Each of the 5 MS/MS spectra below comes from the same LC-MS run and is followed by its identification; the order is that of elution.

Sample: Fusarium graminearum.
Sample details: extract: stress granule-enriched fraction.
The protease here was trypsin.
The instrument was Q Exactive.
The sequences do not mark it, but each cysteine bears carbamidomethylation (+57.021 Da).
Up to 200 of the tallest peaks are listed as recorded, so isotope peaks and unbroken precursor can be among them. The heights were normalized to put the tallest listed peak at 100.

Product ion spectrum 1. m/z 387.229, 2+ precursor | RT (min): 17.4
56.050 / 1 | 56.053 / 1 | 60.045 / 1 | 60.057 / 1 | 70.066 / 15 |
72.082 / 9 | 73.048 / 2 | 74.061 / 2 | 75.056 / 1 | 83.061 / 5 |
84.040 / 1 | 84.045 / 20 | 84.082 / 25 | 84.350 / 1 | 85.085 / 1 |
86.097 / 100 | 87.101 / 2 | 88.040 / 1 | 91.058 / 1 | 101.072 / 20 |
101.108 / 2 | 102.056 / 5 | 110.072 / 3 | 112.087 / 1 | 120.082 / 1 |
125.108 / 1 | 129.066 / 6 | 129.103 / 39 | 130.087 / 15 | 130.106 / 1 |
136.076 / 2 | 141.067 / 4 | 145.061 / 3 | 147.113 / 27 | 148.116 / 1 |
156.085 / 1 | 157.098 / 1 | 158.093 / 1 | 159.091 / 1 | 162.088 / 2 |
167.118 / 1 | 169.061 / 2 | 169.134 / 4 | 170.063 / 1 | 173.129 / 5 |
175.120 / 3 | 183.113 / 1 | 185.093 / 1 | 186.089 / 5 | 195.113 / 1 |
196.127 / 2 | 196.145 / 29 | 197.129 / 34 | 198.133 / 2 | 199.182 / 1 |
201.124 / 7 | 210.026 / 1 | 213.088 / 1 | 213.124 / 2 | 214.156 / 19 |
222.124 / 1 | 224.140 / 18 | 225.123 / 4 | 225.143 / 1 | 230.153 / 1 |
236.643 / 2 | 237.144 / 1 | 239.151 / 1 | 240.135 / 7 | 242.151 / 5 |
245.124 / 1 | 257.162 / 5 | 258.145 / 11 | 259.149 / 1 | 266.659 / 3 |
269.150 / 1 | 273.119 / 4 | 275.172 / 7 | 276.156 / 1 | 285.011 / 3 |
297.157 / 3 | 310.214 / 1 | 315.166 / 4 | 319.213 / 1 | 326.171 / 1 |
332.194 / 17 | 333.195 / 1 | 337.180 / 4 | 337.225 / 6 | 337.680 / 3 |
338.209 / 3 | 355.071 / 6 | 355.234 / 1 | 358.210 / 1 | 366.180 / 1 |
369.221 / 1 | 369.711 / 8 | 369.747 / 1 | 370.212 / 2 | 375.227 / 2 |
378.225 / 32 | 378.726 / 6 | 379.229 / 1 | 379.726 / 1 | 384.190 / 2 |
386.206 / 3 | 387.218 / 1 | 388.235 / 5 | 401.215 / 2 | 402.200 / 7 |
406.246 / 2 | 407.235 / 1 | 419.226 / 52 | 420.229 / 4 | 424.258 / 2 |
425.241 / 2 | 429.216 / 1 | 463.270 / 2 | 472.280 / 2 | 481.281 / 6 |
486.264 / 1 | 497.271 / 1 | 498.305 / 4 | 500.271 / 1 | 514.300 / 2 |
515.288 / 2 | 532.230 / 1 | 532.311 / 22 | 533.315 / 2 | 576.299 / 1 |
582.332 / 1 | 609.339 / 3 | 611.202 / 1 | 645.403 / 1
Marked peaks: y1 = 147.113, y2 = 275.172, y3 = 332.194, y4 = 419.226, y5 = 532.311, y5^2+ = 266.659, b2 = 242.151, b3 = 355.234, y1-H2O = 129.103, y1-NH3 = 130.087, y2-H2O = 257.162, y2-NH3 = 258.145, y3-NH3 = 315.166, y4-H2O = 401.215, y4-NH3 = 402.200, y5-H2O = 514.300, y5-NH3 = 515.288, b2-H2O = 224.140, b2-NH3 = 225.123, b3-H2O = 337.225, b3-NH3 = 338.209, b4-H2O = 424.258, b4-NH3 = 425.241, b5-H2O = 481.281, b6-H2O = 609.339, a1 = 101.072, a2 = 214.156, precursor-H2O^2+ = 378.225, SG internal = 145.061, GQ-CO internal = 158.093, LS-CO internal = 173.129, LS-H2O internal = 183.113, GQ internal = 186.089, LS internal = 201.124, SGQ internal = 273.119, LSGQ internal = 386.206, S immonium = 60.045, Q-NH3 immonium = 84.045, K-NH3 immonium = 84.082, L/I immonium = 86.097, K immonium = 101.108, K-NH3 immonium M+1 = 85.085, L/I immonium M+1 = 87.101, y1-H2O M+1 = 130.106, y1 M+1 = 148.116, b2-H2O M+1 = 225.143, y2-NH3 M+1 = 259.149, y3 M+1 = 333.195, precursor-H2O^2+ M+1 = 378.726, precursor-H2O^2+ M+2 = 379.229, y4 M+1 = 420.229, y5 M+1 = 533.315
Call: QLLSGQK (very high)
Theoretical neutral mass: 772.4443 Da | Source protein: Uncharacterized protein (FUG_LOCUS511773, A0A2H3HBK5) | Residues: 27-33

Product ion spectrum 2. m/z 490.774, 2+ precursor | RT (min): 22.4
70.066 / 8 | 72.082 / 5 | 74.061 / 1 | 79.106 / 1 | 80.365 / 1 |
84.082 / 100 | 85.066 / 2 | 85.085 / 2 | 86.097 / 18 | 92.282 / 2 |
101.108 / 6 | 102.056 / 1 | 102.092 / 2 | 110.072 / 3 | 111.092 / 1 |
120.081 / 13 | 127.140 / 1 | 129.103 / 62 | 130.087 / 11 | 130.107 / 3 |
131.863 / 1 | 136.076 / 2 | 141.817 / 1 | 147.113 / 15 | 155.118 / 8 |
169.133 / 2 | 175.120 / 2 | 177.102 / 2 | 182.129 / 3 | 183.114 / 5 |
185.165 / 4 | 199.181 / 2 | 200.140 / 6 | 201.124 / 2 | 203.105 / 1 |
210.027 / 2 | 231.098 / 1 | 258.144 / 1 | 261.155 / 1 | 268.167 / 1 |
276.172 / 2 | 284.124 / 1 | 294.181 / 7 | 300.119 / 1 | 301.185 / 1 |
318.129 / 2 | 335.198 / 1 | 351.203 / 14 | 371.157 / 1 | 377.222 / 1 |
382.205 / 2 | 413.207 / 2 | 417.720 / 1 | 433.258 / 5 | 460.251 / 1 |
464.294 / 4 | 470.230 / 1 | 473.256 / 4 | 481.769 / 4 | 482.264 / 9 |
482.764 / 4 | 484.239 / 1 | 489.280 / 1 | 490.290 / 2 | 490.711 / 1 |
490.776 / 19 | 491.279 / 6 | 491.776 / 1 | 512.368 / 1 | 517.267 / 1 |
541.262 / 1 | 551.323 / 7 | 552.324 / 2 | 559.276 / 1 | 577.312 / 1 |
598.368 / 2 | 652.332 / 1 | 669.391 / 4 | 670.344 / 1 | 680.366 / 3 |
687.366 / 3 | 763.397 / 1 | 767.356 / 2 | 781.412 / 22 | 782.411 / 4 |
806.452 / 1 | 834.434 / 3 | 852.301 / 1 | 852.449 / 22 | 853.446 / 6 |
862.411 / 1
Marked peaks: y1 = 147.113, y2 = 294.181, y3 = 351.203, y4 = 464.294, y5 = 551.323, y6 = 680.366, y7 = 781.412, y8 = 852.449, b2 = 200.140, b3 = 301.185, b5 = 517.267, b7 = 687.366, b8 = 834.434, b8^2+ = 417.720, y1-H2O = 129.103, y1-NH3 = 130.087, y2-H2O = 276.172, y7-H2O = 763.397, y7-H2O^2+ = 382.205, b2-H2O = 182.129, b2-NH3 = 183.114, b4-NH3 = 413.207, b7-NH3 = 670.344, a1 = 101.108, precursor-H2O^2+ = 481.769, precursor-NH3^2+ = 482.264, precursor^2+ = 490.776, SL internal = 201.124, TE-CO internal = 203.105, TE internal = 231.098, SLG internal = 258.144, TES-H2O internal = 300.119, TES internal = 318.129, T immonium = 74.061, K-NH3 immonium = 84.082, L/I immonium = 86.097, E immonium = 102.056, F immonium = 120.081, K-NH3 immonium M+1 = 85.085, y1-H2O M+1 = 130.107, precursor-NH3^2+ M+1 = 482.764, precursor^2+ M+1 = 491.279, precursor^2+ M+2 = 491.776, y5 M+1 = 552.324, y7 M+1 = 782.411, y8 M+1 = 853.446
Call: KATESLGFK (very high)
Theoretical neutral mass: 979.5338 Da | Source protein: NADH-cytochrome b5 reductase (FUG_LOCUS245042, A0A2H3FXS3) | Residues: 291-299

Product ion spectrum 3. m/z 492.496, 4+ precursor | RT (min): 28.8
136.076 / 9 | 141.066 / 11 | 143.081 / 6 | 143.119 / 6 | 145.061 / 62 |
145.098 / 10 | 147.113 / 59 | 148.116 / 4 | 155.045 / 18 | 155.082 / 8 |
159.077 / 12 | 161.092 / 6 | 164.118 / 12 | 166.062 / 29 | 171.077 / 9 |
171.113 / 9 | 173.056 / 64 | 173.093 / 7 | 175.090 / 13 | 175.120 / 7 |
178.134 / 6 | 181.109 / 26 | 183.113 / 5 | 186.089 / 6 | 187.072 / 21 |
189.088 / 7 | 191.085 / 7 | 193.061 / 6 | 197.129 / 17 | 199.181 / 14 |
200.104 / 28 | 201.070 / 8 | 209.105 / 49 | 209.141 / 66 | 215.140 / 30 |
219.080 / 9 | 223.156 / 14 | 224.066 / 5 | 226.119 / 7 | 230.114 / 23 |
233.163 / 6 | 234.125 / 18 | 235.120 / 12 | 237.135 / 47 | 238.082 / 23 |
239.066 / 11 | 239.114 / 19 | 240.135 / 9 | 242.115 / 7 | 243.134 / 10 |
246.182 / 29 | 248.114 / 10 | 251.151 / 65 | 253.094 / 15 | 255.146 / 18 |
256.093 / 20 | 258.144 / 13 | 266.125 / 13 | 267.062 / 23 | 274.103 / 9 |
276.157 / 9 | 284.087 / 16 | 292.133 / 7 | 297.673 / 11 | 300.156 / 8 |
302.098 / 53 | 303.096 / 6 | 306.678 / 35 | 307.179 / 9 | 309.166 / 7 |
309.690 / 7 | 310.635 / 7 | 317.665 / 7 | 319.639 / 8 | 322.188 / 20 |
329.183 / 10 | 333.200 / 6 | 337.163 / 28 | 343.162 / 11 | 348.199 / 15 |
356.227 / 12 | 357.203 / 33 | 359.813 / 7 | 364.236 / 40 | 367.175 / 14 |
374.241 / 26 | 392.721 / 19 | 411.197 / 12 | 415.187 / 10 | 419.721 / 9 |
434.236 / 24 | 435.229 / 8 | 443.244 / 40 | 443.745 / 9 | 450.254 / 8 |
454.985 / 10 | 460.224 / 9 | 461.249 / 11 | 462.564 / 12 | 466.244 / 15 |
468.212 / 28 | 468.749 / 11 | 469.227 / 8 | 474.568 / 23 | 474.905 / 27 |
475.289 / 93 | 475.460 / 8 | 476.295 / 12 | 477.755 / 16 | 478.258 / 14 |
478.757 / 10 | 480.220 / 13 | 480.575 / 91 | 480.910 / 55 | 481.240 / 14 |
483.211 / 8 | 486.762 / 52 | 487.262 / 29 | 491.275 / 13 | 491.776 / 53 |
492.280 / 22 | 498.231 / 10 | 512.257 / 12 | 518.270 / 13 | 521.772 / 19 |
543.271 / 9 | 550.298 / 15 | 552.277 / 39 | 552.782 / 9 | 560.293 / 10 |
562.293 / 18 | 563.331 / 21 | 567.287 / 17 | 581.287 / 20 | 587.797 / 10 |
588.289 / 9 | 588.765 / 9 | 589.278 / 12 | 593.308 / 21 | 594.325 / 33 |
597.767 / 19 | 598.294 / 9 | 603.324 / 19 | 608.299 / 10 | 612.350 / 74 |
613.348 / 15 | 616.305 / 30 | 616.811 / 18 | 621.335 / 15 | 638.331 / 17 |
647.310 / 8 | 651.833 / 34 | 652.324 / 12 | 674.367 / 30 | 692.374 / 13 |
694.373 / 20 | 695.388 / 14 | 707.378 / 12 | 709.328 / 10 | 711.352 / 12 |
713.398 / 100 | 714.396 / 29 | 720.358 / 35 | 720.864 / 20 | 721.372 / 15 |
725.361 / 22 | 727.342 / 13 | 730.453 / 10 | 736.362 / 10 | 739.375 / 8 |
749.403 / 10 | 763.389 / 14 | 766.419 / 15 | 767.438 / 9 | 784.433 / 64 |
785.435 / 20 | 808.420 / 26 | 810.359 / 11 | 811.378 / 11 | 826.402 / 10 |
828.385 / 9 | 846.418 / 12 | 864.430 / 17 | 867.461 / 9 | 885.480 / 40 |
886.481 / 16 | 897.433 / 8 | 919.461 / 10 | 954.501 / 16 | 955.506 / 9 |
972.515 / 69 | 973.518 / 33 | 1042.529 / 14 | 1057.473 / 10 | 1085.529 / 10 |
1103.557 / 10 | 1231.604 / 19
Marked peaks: y1 = 147.113, y2 = 246.182, y3 = 374.241, y4 = 475.289, y5 = 612.350, y5^2+ = 306.678, y6 = 713.398, y6^2+ = 357.203, y7 = 784.433, y7^2+ = 392.721, y8 = 885.480, y8^2+ = 443.244, y9 = 972.515, y9^2+ = 486.762, y10 = 1103.557, y10^2+ = 552.277, y11^2+ = 587.797, y12 = 1231.604, y12^2+ = 616.305, y13^2+ = 651.833, y14^2+ = 720.358, y14^3+ = 480.575, y15^3+ = 518.270, b2 = 173.056, b3 = 302.098, b4 = 415.187, b7 = 736.362, b9 = 864.430, b10^2+ = 498.231, y3-H2O = 356.227, y5-H2O^2+ = 297.673, y6-H2O = 695.388, y6-H2O^2+ = 348.199, y7-H2O = 766.419, y8-H2O^2+ = 434.236, y9-H2O = 954.501, y9-H2O^2+ = 477.755, y10-H2O^2+ = 543.271, y14-H2O^2+ = 711.352, b2-H2O = 155.045, b3-H2O = 284.087, b9-H2O = 846.418, a2 = 145.061, a3 = 274.103, TA-CO internal = 145.098, TA-H2O internal = 155.082, GE-CO internal = 159.077, ST-CO internal = 161.092, ST-H2O internal = 171.077, TA internal = 173.093, HA-CO internal = 181.109, GE internal = 187.072, ST internal = 189.088, MS-CO internal = 191.085, AGA internal = 200.104, MS-H2O internal = 201.070, HA internal = 209.105, EI-CO internal = 215.140, MS internal = 219.080, IH-CO internal = 223.156, TQ internal = 230.114, TH internal = 239.114, EI internal = 243.134, IH internal = 251.151, HAG internal = 266.125, GEI internal = 300.156, IHA internal = 322.188, TQV internal = 329.183, HAGA internal = 337.163, IIH internal = 364.236, HTQ internal = 367.175, TATH internal = 411.197, HTQV internal = 466.244, y1 M+1 = 148.116, y5^2+ M+1 = 307.179, y8^2+ M+1 = 443.745, y4 M+1 = 476.295, y9-H2O^2+ M+1 = 478.258, y9-H2O^2+ M+2 = 478.757, y14^3+ M+1 = 480.910, y14^3+ M+2 = 481.240, y9^2+ M+1 = 487.262, y10^2+ M+1 = 552.782, y5 M+1 = 613.348, y12^2+ M+1 = 616.811, y6 M+1 = 714.396, y14^2+ M+1 = 720.864, y14^2+ M+2 = 721.372, y7 M+1 = 785.435, y8 M+1 = 886.481, y9-H2O M+1 = 955.506, y9 M+1 = 973.518
Call: DGEIIHAGAMSTATHTQVK (very high)
Theoretical neutral mass: 1965.9578 Da | Source protein: Ceramide-binding protein SVF1 (SVF1, Q4ICI6) | Residues: 261-279

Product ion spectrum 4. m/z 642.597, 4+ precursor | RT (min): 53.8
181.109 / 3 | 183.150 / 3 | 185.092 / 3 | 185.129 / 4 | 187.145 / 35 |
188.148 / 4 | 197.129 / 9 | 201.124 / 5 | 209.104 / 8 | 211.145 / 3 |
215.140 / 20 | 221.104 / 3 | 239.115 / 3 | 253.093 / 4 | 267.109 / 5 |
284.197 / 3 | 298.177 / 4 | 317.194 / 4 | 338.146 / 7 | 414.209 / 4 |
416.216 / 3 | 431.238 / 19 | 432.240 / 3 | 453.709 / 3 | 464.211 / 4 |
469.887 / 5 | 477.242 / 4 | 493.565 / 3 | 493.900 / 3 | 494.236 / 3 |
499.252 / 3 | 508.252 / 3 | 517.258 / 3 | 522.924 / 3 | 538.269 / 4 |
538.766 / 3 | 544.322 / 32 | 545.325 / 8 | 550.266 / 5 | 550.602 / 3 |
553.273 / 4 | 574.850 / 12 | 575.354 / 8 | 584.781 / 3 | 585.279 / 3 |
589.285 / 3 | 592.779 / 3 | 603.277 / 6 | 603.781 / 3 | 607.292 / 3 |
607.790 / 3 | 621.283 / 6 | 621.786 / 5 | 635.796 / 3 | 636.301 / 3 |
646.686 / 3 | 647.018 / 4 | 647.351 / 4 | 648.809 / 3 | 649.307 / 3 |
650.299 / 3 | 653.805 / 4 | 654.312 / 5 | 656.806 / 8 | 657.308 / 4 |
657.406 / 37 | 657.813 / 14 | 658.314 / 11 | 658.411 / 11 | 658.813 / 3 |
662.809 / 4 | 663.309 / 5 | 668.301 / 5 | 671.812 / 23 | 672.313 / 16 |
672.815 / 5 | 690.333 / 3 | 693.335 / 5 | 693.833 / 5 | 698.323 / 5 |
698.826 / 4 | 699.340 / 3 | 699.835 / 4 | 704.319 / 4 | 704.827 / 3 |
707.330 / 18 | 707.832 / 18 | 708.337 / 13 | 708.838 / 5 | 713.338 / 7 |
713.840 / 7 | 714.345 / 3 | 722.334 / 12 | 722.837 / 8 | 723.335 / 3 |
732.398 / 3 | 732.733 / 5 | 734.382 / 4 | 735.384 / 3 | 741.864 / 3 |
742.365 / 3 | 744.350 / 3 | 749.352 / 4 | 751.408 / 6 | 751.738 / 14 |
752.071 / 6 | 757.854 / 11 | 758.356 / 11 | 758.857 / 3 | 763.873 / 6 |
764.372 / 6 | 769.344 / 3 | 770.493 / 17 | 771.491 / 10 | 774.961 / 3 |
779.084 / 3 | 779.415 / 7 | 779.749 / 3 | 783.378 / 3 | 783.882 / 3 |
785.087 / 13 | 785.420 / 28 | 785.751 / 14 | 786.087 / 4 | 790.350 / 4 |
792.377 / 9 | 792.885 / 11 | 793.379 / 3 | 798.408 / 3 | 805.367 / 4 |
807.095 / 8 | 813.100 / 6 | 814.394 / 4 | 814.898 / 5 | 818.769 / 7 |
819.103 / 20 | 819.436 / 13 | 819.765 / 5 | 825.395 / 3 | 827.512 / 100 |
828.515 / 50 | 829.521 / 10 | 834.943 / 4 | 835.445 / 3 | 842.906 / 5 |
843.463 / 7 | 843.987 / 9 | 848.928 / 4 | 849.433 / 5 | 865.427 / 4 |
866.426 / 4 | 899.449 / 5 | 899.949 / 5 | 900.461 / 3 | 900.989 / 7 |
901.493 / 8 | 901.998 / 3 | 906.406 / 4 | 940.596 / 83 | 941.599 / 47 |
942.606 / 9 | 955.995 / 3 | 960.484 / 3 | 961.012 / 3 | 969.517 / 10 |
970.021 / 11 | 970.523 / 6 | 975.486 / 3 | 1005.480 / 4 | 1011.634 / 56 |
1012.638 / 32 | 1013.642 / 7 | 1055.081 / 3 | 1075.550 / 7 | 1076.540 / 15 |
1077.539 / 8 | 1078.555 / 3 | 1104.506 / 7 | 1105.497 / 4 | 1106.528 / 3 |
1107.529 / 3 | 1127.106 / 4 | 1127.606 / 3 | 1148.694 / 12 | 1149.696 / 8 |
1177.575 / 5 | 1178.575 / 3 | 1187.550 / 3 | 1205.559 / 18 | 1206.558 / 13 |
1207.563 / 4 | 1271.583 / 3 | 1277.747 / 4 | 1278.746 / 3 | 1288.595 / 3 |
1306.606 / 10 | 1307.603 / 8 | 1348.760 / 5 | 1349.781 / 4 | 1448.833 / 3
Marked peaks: y3 = 317.194, y4 = 431.238, y5 = 544.322, y6 = 657.406, y7 = 770.493, y8 = 827.512, y9 = 940.596, y10 = 1011.634, y11 = 1148.694, y11^2+ = 574.850, y12 = 1277.747, y17^2+ = 900.989, y18^2+ = 969.517, y18^3+ = 646.686, y21^3+ = 732.398, y22^3+ = 751.408, y23^3+ = 785.087, y24^3+ = 818.769, b2 = 215.140, b6 = 517.258, b16^2+ = 814.394, b18^2+ = 899.449, b19^2+ = 955.995, y4-NH3 = 414.209, y18-NH3^2+ = 961.012, b2-H2O = 197.129, b3-H2O = 298.177, b6-H2O = 499.252, a2 = 187.145, HA-CO internal = 181.109, AL internal = 185.129, TV internal = 201.124, HA internal = 209.104, HT-H2O internal = 221.104, HT internal = 239.115, HD internal = 253.093, EH internal = 267.109, LGL internal = 284.197, AEH internal = 338.146, a2 M+1 = 188.148, y4 M+1 = 432.240, y5 M+1 = 545.325, y11^2+ M+1 = 575.354, y18^3+ M+1 = 647.018, y18^3+ M+2 = 647.351, y6 M+1 = 658.411, y21^3+ M+1 = 732.733, y22^3+ M+1 = 751.738, y22^3+ M+2 = 752.071, y7 M+1 = 771.491, y23^3+ M+1 = 785.420, y23^3+ M+2 = 785.751, y23^3+ M+3 = 786.087, b16^2+ M+1 = 814.898, y8 M+1 = 828.515, y8 M+2 = 829.521, b18^2+ M+1 = 899.949, y17^2+ M+1 = 901.493, y17^2+ M+2 = 901.998, y9 M+1 = 941.599, y9 M+2 = 942.606, y18^2+ M+1 = 970.021, y18^2+ M+2 = 970.523, y10 M+1 = 1012.638, y10 M+2 = 1013.642, y11 M+1 = 1149.696, y12 M+1 = 1278.746
Call: ITTGSGLHDHTVAEHALGLLLNAAR (very high)
Theoretical neutral mass: 2566.3616 Da | Source protein: D-isomer specific 2-hydroxyacid dehydrogenase NAD-binding domain-containing protein (FUG_LOCUS477726, A0A4E9EI53) | Residues: 130-154

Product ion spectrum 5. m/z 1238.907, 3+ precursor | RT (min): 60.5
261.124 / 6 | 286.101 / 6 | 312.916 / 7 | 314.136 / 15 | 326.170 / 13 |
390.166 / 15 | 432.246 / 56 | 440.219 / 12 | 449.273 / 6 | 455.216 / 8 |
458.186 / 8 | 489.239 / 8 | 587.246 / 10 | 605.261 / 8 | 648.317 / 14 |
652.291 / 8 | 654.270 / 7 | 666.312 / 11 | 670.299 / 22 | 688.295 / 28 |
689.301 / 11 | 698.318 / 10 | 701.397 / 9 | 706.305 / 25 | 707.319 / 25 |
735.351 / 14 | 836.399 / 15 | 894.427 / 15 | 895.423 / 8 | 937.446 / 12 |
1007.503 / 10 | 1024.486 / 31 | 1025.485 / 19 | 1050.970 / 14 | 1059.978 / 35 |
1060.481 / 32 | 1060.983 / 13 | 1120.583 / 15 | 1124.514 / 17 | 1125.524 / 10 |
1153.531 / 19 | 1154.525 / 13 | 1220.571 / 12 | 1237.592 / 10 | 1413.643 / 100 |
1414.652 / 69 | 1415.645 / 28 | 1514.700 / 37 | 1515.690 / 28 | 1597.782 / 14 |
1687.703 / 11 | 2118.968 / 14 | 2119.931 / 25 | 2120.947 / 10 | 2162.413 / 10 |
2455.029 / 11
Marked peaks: y4 = 432.246, y6 = 648.317, y7 = 735.351, y8 = 836.399, y9 = 937.446, y10 = 1024.486, y11 = 1153.531, y13 = 1413.643, y13^2+ = 707.319, y14 = 1514.700, y20 = 2118.968, y20^2+ = 1059.978, b6 = 670.299, b10 = 1124.514, y13-H2O^2+ = 698.318, y20-H2O^2+ = 1050.970, b6-H2O = 652.291, b11-NH3 = 1220.571, PY internal = 261.124, PTD internal = 314.136, PLD internal = 326.170, PYE internal = 390.166, EPLD internal = 455.216, PTDGS internal = 458.186, DLIM(ox) internal = 489.239, PTDGSF internal = 605.261, PLDNPE internal = 666.312, y10 M+1 = 1025.485, y20^2+ M+1 = 1060.481, y20^2+ M+2 = 1060.983, b10 M+1 = 1125.524, y11 M+1 = 1154.525, y13 M+1 = 1414.652, y13 M+2 = 1415.645
Call: TEPLDNPELDLIM(ox)VPTDGSFTPYESTTSSEPTSK (high)
Theoretical neutral mass: 3713.7030 Da | Source protein: RRM domain-containing protein (FUG_LOCUS257876, A0A4E9DWL7) | Residues: 51-84